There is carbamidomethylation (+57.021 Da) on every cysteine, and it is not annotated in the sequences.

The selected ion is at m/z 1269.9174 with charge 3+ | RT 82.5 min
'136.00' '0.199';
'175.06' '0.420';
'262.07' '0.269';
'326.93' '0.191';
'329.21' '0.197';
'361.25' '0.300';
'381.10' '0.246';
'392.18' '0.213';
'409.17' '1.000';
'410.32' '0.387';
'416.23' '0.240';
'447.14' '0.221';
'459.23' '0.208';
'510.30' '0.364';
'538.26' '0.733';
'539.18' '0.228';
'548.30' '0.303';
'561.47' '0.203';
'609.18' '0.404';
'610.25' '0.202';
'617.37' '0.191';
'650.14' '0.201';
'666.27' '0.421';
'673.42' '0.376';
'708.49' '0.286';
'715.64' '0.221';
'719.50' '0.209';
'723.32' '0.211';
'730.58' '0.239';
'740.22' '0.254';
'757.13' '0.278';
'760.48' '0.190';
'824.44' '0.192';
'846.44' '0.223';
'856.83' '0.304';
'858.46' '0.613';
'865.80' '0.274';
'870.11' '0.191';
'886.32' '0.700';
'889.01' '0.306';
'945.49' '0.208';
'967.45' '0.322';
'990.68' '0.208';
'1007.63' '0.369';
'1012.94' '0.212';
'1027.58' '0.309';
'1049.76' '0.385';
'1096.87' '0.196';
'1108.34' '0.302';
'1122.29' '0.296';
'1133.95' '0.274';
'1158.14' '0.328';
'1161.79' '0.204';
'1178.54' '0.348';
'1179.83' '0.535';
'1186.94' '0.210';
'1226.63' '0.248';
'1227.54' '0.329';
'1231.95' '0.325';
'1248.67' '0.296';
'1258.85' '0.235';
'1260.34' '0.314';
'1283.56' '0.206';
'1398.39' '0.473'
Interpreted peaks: y1 +R at 175.06, y2 +S at 262.07, y3 +V at 361.25, y5 +SL at 561.47, y6 +F at 708.49, y10 at 1178.54, y13²⁺ +M[+15.9949]GH at 760.48, y16²⁺ +GIS at 889.01, y32³⁺ at 1133.95, y33³⁺ +H at 1179.83, y35³⁺ +GV at 1231.95, b4 at 409.17, b5 +E at 538.26, b6 +A at 609.18, b7 +G at 666.27, b8 +G at 723.32, b9 +Y at 886.32, b17²⁺ at 865.80, b20-H2O²⁺ at 1007.63, y24-NH3²⁺ or y24-H2O²⁺ at 1283.56, Imm-Y at 136.00, b4 iso1 at 410.32, b5 iso1 at 539.18, b6 iso1 at 610.25
Candidates:
#1 DGVHEAGGYPLEFGTISVSDGISM[+15.9949]GHEGM[+15.9949]HFSLVSR (high, 99%)
PTMs: oxidation on M24 and oxidation on M29; Chemical formula: C164H247N45O56S2; Calculated monoisotopic mass: 3806.7305 Da; Backbone bonds with an ion: 17 of 35; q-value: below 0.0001; Protein match: Dihydroxy-acid dehydratase (ilvD, I7FCR6); Species: Mycolicibacterium smegmatis; Neutral mass: 3806.730 Da

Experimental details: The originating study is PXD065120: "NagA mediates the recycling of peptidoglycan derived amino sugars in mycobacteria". The sample is from Mycolicibacterium smegmatis. Sample details: material: whole cells; medium: Middlebrook 7H9; time: mid-exponential phase (OD600 0.8); genotype: wild type. Digested with trypsin. The data come from Orbitrap Fusion. Expect fragment mass errors of up to 0.5 m/z.